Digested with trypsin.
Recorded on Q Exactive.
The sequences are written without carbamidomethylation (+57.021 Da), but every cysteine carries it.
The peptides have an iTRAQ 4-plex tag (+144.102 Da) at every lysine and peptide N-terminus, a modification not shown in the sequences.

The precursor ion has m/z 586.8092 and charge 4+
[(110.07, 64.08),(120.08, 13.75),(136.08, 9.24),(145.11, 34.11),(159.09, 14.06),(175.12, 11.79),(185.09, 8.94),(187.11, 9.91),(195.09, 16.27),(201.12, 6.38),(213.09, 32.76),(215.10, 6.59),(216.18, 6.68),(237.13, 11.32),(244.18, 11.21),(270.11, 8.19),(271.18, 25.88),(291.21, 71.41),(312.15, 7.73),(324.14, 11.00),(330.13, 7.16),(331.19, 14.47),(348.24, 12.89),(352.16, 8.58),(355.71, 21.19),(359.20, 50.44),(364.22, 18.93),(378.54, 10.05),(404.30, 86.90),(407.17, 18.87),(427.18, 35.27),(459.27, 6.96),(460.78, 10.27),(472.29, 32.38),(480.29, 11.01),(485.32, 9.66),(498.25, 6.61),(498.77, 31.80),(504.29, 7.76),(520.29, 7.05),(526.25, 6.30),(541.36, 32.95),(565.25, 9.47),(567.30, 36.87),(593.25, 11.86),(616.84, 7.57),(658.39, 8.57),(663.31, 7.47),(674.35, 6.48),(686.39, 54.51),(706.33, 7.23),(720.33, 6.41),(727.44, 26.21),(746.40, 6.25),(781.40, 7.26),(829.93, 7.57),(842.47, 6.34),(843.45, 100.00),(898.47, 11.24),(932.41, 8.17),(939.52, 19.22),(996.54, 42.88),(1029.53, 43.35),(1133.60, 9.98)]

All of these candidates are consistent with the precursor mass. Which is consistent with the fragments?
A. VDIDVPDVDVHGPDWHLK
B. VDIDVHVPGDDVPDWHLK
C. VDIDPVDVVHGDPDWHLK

Answer: A

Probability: 0.99
Identified fragments:
110.07  imm. H
145.11  whole tag
159.09  imm. W
185.09  internal-PD-CO
187.11  internal-DV-CO
195.09  internal-HG
213.09  internal-PD
215.10  internal-DV
216.18  a1
237.13  internal-VH
244.18  b1
270.11  internal-GPD
271.18  y3²⁺
291.21  y1
312.15  internal-DVP
324.14  internal-WH
330.13  internal-DVD
352.16  internal-DVH
355.71  y4-NH3²⁺
359.20  b2
364.22  y4²⁺
378.54  y8³⁺
404.30  y2
407.17  internal-HGPD
427.18  internal-DVPD
472.29  b3
498.77  y7²⁺
526.25  internal-PDVDV
541.36  y3
567.30  y8²⁺
616.84  y9²⁺
658.39  a5
663.31  internal-PDVDVH
674.35  y10²⁺
686.39  b5
727.44  y4
781.40  y12²⁺
829.93  y13²⁺
842.47  y5
898.47  b7
939.52  y6
996.54  y7
1133.60  y8